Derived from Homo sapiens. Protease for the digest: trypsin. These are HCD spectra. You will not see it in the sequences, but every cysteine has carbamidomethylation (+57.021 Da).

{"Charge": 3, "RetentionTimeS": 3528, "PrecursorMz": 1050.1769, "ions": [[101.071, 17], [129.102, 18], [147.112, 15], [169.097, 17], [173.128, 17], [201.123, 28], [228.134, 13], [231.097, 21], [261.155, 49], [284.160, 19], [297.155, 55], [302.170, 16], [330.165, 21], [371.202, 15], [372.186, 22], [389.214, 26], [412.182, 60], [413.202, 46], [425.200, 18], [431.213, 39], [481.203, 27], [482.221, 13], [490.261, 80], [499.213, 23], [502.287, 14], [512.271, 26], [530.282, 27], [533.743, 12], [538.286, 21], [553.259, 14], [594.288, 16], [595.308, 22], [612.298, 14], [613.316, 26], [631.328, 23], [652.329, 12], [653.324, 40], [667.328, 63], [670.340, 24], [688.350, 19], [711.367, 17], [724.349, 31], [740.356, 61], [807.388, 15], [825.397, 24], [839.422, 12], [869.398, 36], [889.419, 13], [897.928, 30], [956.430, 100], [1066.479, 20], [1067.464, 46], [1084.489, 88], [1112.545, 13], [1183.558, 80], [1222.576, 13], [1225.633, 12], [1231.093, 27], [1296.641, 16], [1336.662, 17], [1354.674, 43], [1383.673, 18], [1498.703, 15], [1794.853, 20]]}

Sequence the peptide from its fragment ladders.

The neutral mass is 3147.509 Da for the 3+ precursor at m/z 1050.1769.

From a start of water plus a proton (19.018), the y ions read from the C-terminal end:
y1 147.112: +128.094 = K
y2 261.155: +114.043 = N
y3 389.214: +128.059 = Q
y4 490.261: +101.047 = T
y5 653.324: +163.063 = Y
y6 740.356: +87.032 = S
y7 869.398: +129.042 = E
y8 956.430: +87.032 = S
y9 1084.489: +128.059 = Q
y10 1183.558: +99.069 = V
y11 1296.641: +113.083 = L/I
y12 1383.673: +87.032 = S
y13 1498.703: +115.030 = D
y? 1794.853: +296.150 = an open gap
Whole peptide (MH+) minus the last y ion: 1353.66 = an open gap

Series: b; read from: N-terminus; start: a proton (1.007):
b2 201.123: +200.116 = a gap, perhaps L/I + S, or T + V
b3 302.170: +101.047 = T
b4 431.213: +129.043 = E
b5 530.282: +99.069 = V
b6 631.328: +101.046 = T
b7 688.350: +57.022 = G
b? 1112.545: +424.195 = an open gap
b? 1225.633: +113.088 = L/I
b? 1354.674: +129.041 = E

Combined: (200.116 Da)TEVTG(424.195 Da)LE(296.150 Da)DSLVQSESYTQNK. These steps give only the mass of each gap. Mass does not tell L from I, so L stands for either.

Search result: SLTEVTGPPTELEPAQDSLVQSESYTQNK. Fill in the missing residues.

200.116 Da is SL, whose residues add up to 200.116.
424.195 Da is PPTE, whose residues add up to 424.196.
296.150 Da is PAQ, whose residues add up to 296.148.
Whole peptide: calculated 3147.510 Da, measured 3147.509.

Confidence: 0.99
Peak annotations:
mz,ion
956.430,y8
1084.489,y9
490.261,y4
1183.558,y10
667.328,int. PPTELE
740.356,y6
412.182,int. PAQD
297.155,int. PAQ
261.155,y2
1067.464,y9-NH3
413.202,b4-H2O
1354.674,b13
653.324,y5
431.213,b4
869.398,y7
897.928,y16²⁺
201.123,b2
1231.093,y22²⁺
530.282,b5
389.214,y3
512.271,b5-H2O
613.316,b6-H2O
670.340,b7-H2O
499.213,int. PAQDS
631.328,b6
372.186,y3-NH3
231.097,int. TE
538.286,int. PPTEL
330.165,int. TEV
1066.479,y9-H2O
1794.853,y16
688.350,b7
284.160,b3-H2O
129.102,y1-H2O
425.200,int. PPTE
1383.673,y12
101.071,Imm-Q
173.128,a2
169.097,int. PA
1336.662,b13-H2O
302.170,b3
1296.641,y11
147.112,y1
1498.703,y13
371.202,y3-H2O
502.287,a5
612.298,int. PAQDSL
1222.576,y22-NH3²⁺
889.419,y16-NH3²⁺
228.134,int. VQ
1112.545,b11
1225.633,b12
533.743,y9-H2O²⁺